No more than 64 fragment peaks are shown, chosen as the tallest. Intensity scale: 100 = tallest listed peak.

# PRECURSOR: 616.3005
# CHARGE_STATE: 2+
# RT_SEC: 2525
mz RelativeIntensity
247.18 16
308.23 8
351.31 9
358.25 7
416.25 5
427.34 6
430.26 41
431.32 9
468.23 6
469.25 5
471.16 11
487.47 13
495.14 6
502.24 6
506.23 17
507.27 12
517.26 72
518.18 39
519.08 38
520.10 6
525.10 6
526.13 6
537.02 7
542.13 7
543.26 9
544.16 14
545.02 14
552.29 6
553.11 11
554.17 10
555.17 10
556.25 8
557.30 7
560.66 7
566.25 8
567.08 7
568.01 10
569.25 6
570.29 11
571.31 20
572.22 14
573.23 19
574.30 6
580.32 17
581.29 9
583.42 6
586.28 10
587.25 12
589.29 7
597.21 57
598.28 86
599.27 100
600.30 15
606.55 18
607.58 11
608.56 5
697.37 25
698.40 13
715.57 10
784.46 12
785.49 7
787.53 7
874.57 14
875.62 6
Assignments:
y9^2	487.47
y5	517.26
b4-17	542.13
b6-18	697.37
b6-18 isotope	698.40
y8-17	784.46
y8-17 isotope	785.49
Possible identities: {"EED(cam)KVGGTPSR": "20%", "IEDAQVQDTGR": "5%", "another sequence or form": "75%"}
The evidence is split between these peptides.

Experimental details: Organism of origin: Homo sapiens. The digestion used trypsin. Fragmented using CID. The fragment scans are low resolution (about ±0.5 m/z).